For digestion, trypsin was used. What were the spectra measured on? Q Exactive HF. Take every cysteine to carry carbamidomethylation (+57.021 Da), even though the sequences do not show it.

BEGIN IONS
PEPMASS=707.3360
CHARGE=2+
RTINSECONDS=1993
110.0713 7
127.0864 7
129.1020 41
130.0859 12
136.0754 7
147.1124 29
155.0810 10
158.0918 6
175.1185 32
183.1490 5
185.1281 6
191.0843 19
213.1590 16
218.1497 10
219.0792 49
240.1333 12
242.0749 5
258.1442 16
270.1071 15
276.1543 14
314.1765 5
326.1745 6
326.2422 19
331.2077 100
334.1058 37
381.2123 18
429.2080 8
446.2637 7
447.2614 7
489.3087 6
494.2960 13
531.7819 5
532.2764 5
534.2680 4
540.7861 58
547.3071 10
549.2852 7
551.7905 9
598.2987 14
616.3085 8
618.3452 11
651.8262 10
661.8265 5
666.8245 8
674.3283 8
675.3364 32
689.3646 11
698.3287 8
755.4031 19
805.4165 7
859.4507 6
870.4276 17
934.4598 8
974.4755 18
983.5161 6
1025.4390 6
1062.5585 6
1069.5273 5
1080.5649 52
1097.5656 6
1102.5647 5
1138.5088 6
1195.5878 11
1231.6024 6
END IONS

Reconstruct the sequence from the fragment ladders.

Neutral precursor mass: 1412.657 Da, from m/z 707.3360 at charge 2+.

y-ion series, C-terminus onward, starting at 19.018 (water plus a proton):
y1 147.1124: +128.0946 = K
y2 276.1543: +129.0419 = E
y4 446.2637: +170.1094 = a mass that would fit A + V, or G + L/I
y5 547.3071: +101.0434 = T
y6 618.3452: +71.0381 = A
y7 755.4031: +137.0579 = H
y8 870.4276: +115.0245 = D
y9 983.5161: +113.0885 = L/I
y10 1080.5649: +97.0488 = P
y11 1195.5878: +115.0229 = D
From the final y ion to the full peptide (MH+): 218.08 = a mass that would fit A + M(+15.99), or M + S

Series: b; read from: N-terminus; start: a proton (1.007):
b2 219.0792: +218.0719 = a mass that would fit A + M(+15.99), or M + S
b3 334.1058: +115.0266 = D
b ion 1025.4390: +691.3332 = an unresolved gap
b ion 1138.5088: +113.0698 = L/I
From the final b ion to the full peptide (MH+, water subtracted): 257.15 = a mass that would fit E + K, or R + T

Joining the ladders at b 1025.4390 and y 446.2637: 57.03 = G

Result: (218.0719 Da)DPLDHATGLEK, incomplete where a mass is shown. Leu and Ile weigh the same, so both are written L.

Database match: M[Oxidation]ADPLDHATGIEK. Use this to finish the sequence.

The gap of 218.0719 is M[Oxidation]A, calculated 218.073.
The whole peptide comes to 1412.661 Da, against 1412.657 measured.

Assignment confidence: 99%
Identified fragments:
m/z 110.0713: imm(H)
m/z 129.1020: y1-H2O+
m/z 130.0859: y1-NH3+
m/z 147.1124: y1+
m/z 155.0810: b2-CH4SO+
m/z 191.0843: a2+
m/z 219.0792: b2+
m/z 258.1442: y2-H2O+
m/z 270.1071: b3-CH4SO+
m/z 276.1543: y2+
m/z 334.1058: b3+
m/z 446.2637: y4+
m/z 531.7819: y10-H2O++
m/z 532.2764: y10-NH3++
m/z 534.2680: int(PLDHA)
m/z 540.7861: y10++
m/z 547.3071: y5+
m/z 598.2987: y11++
m/z 618.3452: y6+
m/z 675.3364: p-CH4SO++
m/z 698.3287: p-H2O++
m/z 755.4031: y7+
m/z 870.4276: y8+
m/z 983.5161: y9+
m/z 1025.4390: b10+
m/z 1062.5585: y10-H2O+
m/z 1080.5649: y10+
m/z 1138.5088: b11+
m/z 1195.5878: y11+